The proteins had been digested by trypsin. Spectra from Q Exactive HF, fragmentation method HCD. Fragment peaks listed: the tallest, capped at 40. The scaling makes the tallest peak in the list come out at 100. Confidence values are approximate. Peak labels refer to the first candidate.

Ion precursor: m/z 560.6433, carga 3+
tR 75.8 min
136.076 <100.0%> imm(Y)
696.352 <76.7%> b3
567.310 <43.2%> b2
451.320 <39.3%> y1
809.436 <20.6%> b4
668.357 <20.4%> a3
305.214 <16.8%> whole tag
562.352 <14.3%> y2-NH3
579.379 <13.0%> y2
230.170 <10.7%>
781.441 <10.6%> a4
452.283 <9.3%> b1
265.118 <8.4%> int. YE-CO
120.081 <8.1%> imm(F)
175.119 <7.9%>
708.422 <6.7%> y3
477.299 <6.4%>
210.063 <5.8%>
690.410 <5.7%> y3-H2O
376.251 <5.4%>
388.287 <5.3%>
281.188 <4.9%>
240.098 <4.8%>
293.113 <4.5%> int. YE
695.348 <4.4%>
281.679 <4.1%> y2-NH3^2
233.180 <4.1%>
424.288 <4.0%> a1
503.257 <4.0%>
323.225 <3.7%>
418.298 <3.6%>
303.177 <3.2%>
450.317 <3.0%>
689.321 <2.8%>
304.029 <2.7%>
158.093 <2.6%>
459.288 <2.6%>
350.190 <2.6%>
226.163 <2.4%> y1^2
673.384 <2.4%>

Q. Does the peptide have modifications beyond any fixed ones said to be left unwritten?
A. Yes, modified as follows: a TMTpro tag on the N-terminus and a TMTpro tag on K8.

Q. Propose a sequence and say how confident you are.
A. (tmtpro)-FDEIYEQK(tmtpro) [high, 99%]

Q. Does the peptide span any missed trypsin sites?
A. No.

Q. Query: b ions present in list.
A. b1, b2, b3 and b4.